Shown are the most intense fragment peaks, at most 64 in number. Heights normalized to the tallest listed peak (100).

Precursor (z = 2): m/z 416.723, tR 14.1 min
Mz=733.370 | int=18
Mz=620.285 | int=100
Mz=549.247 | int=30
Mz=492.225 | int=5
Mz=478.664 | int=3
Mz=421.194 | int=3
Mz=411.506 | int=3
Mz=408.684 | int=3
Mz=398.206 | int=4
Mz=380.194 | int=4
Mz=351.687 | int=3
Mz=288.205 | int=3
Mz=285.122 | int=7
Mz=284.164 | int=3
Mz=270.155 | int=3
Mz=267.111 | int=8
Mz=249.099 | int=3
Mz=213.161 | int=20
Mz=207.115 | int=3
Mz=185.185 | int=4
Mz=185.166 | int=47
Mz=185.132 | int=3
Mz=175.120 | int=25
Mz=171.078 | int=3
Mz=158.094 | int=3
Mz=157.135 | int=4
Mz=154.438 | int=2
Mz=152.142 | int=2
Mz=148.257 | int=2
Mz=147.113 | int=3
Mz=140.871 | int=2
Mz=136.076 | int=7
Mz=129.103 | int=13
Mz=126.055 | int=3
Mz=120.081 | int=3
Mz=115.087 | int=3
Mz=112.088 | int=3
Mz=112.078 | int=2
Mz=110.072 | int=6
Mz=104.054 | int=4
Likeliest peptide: VLAGAMDR
Probability: 0.99
Competing matches: none in contention
Mods: none | Molecular formula: C34H61N11O11S | Matched intensity: 69% | Backbone bonds with an ion: 5 of 7 | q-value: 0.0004 | Protein match: Adenylyltransferase (C3Y92_19855, A0A4P6HT71)
What each peak is: Imm-M at 104.054 | Imm-R-NH3 at 112.088 | y(1)-NH3 at 158.094 | y(1) at 175.120 | a(2) at 185.166 | b(2) at 213.161 | y(4) at 492.225 | y(5) at 549.247 | y(6) at 620.285 | y(7) at 733.370

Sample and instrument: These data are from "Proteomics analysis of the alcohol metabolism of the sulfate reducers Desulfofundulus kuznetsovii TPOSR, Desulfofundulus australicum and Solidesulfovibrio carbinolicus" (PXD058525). Sample details: material: cells; genotype: wild type; treatment: electron donor: methanol; dose: 20 mM; medium: sulfate basal medium with cobalt and vitamin B12; time: mid-exponential phase. Cleavage enzyme: trypsin. Instrument: Orbitrap Exploris 480, HCD.